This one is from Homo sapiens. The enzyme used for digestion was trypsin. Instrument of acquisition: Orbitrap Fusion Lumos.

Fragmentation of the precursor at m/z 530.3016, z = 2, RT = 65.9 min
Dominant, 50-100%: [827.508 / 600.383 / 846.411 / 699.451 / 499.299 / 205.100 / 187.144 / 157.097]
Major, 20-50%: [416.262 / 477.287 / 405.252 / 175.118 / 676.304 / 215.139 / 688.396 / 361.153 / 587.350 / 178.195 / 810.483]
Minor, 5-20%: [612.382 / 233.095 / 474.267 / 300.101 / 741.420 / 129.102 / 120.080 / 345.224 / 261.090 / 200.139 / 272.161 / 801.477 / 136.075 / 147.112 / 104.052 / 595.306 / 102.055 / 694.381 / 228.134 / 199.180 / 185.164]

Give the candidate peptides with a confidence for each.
{"TMQVALGLAR": "near certain"}

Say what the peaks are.
  175.12 y1
  416.26 y4
  600.38 y6
  699.45 y7
  827.51 y8
  233.10 b2
  361.15 b3
  810.48 y8-17
  205.10 a2
  104.05 imm M
Probably mixed in: EELTLEGIR, charge 2, m/z 530.29; its peaks: y3 345.22, y4 474.27, y5 587.35, y6 688.40, y7 801.48